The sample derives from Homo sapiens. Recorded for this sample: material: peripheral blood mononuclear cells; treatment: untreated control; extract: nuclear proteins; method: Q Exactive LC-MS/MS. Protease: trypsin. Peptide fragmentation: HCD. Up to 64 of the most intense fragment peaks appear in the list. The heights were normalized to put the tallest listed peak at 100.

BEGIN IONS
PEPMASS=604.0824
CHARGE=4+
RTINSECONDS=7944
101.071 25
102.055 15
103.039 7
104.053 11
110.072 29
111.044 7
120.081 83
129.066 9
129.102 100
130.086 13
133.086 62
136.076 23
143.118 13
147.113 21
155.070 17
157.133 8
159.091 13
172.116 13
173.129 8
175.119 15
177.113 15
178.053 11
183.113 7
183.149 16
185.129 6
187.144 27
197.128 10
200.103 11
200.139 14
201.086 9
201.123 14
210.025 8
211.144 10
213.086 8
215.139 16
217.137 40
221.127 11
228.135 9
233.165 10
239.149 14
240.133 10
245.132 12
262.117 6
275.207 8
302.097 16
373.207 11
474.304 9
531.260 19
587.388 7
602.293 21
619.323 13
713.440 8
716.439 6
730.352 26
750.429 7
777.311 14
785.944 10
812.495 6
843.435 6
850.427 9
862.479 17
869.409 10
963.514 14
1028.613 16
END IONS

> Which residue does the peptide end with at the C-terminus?
K, that is, lysine.

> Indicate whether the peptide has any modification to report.
No.

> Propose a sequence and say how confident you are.
KAMEAAQLADDLKAQLELAQKK [near certain, 99%]

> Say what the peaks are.
imm(Q) = 101.071; imm(E) = 102.055; imm(M) = 104.053; y1-H2O = 129.102; y1-NH3 = 130.086; y1 = 147.113; b2-NH3 = 183.113; b2 = 200.139; y2 = 275.207; int ADD = 302.097; y4 = 474.304; b5 = 531.260; y5 = 587.388; b6 = 602.293; y6 = 716.439; b7 = 730.352; y13++ = 750.429; y14++ = 785.944; y7-NH3 = 812.495; b8 = 843.435; y9 = 1028.613

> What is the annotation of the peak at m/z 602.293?
That's b6 at m/z 602.293, in other words the first 6 residues (KAMEAA), charge 1+.